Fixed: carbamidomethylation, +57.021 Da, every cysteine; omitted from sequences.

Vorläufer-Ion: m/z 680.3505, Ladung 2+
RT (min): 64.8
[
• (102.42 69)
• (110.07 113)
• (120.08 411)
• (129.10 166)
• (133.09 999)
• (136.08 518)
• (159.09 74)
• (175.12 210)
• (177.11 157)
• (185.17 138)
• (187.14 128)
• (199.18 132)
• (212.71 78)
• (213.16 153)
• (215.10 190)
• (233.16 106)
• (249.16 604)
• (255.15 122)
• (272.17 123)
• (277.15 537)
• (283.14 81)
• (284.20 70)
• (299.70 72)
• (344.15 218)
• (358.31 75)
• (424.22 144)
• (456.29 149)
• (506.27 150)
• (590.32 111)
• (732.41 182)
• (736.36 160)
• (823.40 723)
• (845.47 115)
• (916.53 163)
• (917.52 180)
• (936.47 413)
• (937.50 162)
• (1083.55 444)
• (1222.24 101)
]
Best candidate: IYFLSTEFSPR (very strong)
Modifications: none
Chemical formula: C65H94N14O18
Calculated mass: 1358.6871 Da
Precursor mass error: -0.4 ppm
Share of listed intensity explained: 52%
Bond coverage: 7 of 10
Ions assigned:
ion	m/z
immonium F	120.08
immonium Y	136.08
y(1)	175.12
a(2)	249.16
y(2)-NH3	255.15
y(2)	272.17
b(2)	277.15
b(3)	424.22
y(4)	506.27
y(6)	736.36
y(7)	823.40
y(8)	936.47
y(9)	1083.55

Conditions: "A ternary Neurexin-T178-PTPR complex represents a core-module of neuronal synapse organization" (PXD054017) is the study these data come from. The study's record names Mus musculus and Rattus norvegicus. Recorded for this sample: genotype: T178B knockdown (shRNA); treatment: affinity purification with anti-PTPRS; method: Q Exactive HF-X, HCD top25. The proteins underwent trypsin digestion.